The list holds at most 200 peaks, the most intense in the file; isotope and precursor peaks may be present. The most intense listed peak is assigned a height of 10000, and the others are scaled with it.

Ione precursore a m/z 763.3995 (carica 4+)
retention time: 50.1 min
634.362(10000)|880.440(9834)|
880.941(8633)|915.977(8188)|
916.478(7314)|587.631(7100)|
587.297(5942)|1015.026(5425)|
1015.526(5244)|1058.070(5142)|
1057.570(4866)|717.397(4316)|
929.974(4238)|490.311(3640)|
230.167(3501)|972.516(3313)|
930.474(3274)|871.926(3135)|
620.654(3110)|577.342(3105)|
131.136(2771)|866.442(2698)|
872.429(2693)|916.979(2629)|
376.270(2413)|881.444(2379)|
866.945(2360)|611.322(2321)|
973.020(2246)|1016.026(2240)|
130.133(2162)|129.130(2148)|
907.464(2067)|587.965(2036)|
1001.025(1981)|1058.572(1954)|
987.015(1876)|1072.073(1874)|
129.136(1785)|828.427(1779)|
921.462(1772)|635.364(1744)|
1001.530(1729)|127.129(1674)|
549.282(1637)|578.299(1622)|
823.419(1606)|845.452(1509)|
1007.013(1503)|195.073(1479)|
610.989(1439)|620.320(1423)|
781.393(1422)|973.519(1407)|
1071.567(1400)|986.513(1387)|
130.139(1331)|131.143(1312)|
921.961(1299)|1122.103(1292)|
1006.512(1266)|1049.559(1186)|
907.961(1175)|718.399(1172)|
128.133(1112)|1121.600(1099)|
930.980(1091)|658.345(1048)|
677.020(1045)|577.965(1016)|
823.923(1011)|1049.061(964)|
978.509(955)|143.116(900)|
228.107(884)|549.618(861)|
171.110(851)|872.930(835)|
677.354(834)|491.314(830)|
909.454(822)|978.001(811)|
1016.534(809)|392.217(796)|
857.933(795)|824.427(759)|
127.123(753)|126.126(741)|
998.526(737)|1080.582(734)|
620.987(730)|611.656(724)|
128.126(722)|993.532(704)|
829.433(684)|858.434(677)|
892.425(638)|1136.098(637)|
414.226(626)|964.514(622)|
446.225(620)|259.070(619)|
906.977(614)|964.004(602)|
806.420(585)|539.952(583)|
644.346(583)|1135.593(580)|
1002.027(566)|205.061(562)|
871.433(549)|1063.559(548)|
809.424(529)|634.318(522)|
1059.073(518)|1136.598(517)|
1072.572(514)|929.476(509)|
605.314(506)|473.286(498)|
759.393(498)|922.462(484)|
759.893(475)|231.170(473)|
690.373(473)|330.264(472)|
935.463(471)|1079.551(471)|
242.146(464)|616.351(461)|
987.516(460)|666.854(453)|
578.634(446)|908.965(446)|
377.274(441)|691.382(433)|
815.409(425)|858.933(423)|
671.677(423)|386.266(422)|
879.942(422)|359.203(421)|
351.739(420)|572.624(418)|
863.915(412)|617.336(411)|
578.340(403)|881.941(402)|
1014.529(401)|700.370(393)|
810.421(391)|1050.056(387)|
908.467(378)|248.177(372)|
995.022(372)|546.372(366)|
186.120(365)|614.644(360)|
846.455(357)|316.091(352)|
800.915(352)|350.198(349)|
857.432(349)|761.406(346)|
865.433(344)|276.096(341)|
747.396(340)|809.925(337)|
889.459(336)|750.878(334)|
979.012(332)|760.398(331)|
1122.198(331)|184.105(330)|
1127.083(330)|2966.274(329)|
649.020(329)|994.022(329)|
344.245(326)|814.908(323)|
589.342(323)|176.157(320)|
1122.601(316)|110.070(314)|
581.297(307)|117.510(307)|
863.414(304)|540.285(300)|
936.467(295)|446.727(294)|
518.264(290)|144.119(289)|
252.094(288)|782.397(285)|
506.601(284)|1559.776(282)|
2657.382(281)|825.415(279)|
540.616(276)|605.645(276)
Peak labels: 126.126 -> reporter; 127.123 -> reporter; 127.129 -> reporter; 128.126 -> reporter; 128.133 -> reporter; 129.130 -> reporter; 129.136 -> reporter; 130.133 -> reporter; 130.139 -> reporter; 131.136 -> reporter; 131.143 -> reporter; 143.116 -> int. IG-CO; 171.110 -> int. IG; 205.061 -> int. M[Oxidation]G; 230.167 -> whole tag; 231.170 -> whole tag M+1; 242.146 -> int. QL; 276.096 -> int. QM[Oxidation]; 376.270 -> y1+; 377.274 -> y1+ M+1; 386.266 -> b1+; 446.225 -> y6-H2O++; 446.727 -> y6-H2O++ M+1; 473.286 -> y2-NH3+; 490.311 -> y2+; 491.314 -> y2+ M+1; 506.601 -> b11+++; 549.282 -> b12+++; 549.618 -> b12+++ M+1; 577.342 -> y3+; 578.340 -> y3+ M+1; 587.297 -> b13+++; 587.631 -> b13+++ M+1; 587.965 -> b13+++ M+2; 616.351 -> y4-H2O+; 617.336 -> y4-NH3+; 620.320 -> b14+++; 620.654 -> b14+++ M+1; 620.987 -> b14+++ M+2; 634.362 -> y4+; 635.364 -> y4+ M+1; 658.345 -> b9-NH3++; 666.854 -> b9++; 677.020 -> b16+++; 677.354 -> b16+++ M+1; 717.397 -> y5-CH4SO+; 718.399 -> y5-CH4SO+ M+1; 747.396 -> p-CH4SO++++; 750.878 -> b11-NH3++; 759.393 -> b11++; 759.893 -> b11++ M+1; 760.398 -> b11++ M+2; 781.393 -> y5+; 782.397 -> y5+ M+1; 806.420 -> b5+; 814.908 -> b12-NH3++; 815.409 -> b12-NH3++ M+1; 823.419 -> b12++; 823.923 -> b12++ M+1; 824.427 -> b12++ M+2; 825.415 -> b20+++; 845.452 -> y6-CH4SO+; 846.455 -> y6-CH4SO+ M+1; 871.433 -> b13-H2O++; 871.926 -> b13-NH3++; 872.429 -> b13-NH3++ M+1; 872.930 -> b13-NH3++ M+2; 880.440 -> b13++; 880.941 -> b13++ M+1; 881.444 -> b13++ M+2; 881.941 -> b13++ M+3; 892.425 -> y6-NH3+; 907.464 -> a6+; 908.467 -> a6+ M+1; 909.454 -> y6+; 921.462 -> b14-NH3++; 921.961 -> b14-NH3++ M+1; 922.462 -> b14-NH3++ M+2; 929.476 -> y15-NH3++; 929.974 -> b14++; 930.474 -> b14++ M+1; 930.980 -> b14++ M+2; 935.463 -> b6+; 936.467 -> b6+ M+1; 978.001 -> b15-NH3++; 978.509 -> b15-NH3++ M+1; 979.012 -> b15-NH3++ M+2; 986.513 -> b15++; 987.015 -> b15++ M+1; 987.516 -> b15++ M+2; 1006.512 -> b16-NH3++; 1007.013 -> b16-NH3++ M+1; 1015.026 -> b16++; 1015.526 -> b16++ M+1; 1016.026 -> b16++ M+2; 1016.534 -> b16++ M+3; 1071.567 -> b17++; 1072.073 -> b17++ M+1; 1072.572 -> b17++ M+2; 1079.551 -> y8+; 1127.083 -> b18-NH3++; 1135.593 -> b18++; 1136.098 -> b18++ M+1; 1136.598 -> b18++ M+2
Candidates:
1. [TMT6plex]-RGFSEEQLRQGQNVIGLQM[Oxidation]GSNK[TMT6plex]: confident, 99%
Error: -14.5 ppm | Intensity explained: 64% | Protein's organism: Mus musculus | Observed mass: 3049.569 Da | Order not fixed by the main ion series: G2-E5, Q7-R9, Q10-G11

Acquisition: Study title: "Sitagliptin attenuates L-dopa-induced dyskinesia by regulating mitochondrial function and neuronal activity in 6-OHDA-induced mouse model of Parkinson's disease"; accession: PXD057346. Sample origin: Mus musculus. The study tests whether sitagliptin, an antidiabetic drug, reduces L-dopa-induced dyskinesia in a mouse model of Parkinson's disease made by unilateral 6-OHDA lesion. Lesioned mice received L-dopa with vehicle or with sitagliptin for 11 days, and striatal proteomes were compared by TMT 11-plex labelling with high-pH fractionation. Experimental condition: run type: fraction series; material: striatum; mixed conditions: vehicle + L-dopa and sitagliptin + L-dopa; fraction: fraction 07. Enzyme: trypsin. The fragmentation method was HCD, and the measurements were made on Orbitrap Exploris 240.